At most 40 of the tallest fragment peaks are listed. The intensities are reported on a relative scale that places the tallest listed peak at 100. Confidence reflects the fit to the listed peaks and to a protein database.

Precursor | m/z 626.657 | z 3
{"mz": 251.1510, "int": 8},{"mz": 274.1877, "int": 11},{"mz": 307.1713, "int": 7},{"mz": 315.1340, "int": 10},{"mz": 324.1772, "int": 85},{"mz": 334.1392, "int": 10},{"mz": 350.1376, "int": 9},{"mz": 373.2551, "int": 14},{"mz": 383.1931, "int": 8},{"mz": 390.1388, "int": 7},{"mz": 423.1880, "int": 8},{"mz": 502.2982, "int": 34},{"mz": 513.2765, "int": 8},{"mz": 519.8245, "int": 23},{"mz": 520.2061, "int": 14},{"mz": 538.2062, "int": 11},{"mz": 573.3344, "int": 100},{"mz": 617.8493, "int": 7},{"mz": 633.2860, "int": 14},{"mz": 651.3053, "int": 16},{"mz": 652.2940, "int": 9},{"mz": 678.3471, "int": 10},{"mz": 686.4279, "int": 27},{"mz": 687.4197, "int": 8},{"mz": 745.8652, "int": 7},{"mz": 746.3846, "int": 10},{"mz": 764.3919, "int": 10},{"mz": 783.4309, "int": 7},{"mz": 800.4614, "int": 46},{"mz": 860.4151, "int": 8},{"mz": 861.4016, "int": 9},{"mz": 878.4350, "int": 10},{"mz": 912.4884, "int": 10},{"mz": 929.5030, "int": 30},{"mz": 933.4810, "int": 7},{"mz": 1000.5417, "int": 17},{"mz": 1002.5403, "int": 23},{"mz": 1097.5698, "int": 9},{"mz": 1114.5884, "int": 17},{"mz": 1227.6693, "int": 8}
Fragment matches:
| m/z | ion |
|---|---|
| 274.1877 | y2+ |
| 373.2551 | y3+ |
| 502.2982 | y4+ |
| 573.3344 | y5+ |
| 686.4279 | y6+ |
| 800.4614 | y7+ |
| 929.5030 | y8+ |
| 1000.5417 | y9+ |
| 1114.5884 | y10+ |
| 1227.6693 | y11+ |
| 423.1880 | b4+ |
| 651.3053 | b6+ |
| 764.3919 | b7+ |
| 878.4350 | b8+ |
| 783.4309 | y7-NH3+ |
| 912.4884 | y8-NH3+ |
| 1097.5698 | y10-NH3+ |
| 334.1392 | b3-H2O+ |
| 520.2061 | b5-H2O+ |
| 633.2860 | b6-H2O+ |
| 860.4151 | b8-H2O+ |
| 861.4016 | b8-NH3+ |
| 350.1376 | internal YAD |
Leading candidate: TSYADILNAENLAEVVR [99%]
PTMs: none; Calculated mass: 1876.9531 Da; Bonds covered: 11 of 16; Protein match: Nickel-dependent hydrogenase large subunit (BHS09_28770, A0A4Y6DNH4); Organism: Myxococcus xanthus

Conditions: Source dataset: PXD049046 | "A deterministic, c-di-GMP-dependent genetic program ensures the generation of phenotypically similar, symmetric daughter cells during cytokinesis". The sample comes from Myxococcus xanthus. Sample conditions: material: cells; treatment: biotin 100 µM and cephalexin 35 µg/ml; time: 4 h; medium: 1% CTT liquid medium; extract: streptavidin enrichment of biotinylated proteins, on-bead tryptic digest. Proteolytic enzyme: trypsin. Spectra were acquired by HCD fragmentation; the instrument was Orbitrap Exploris 480.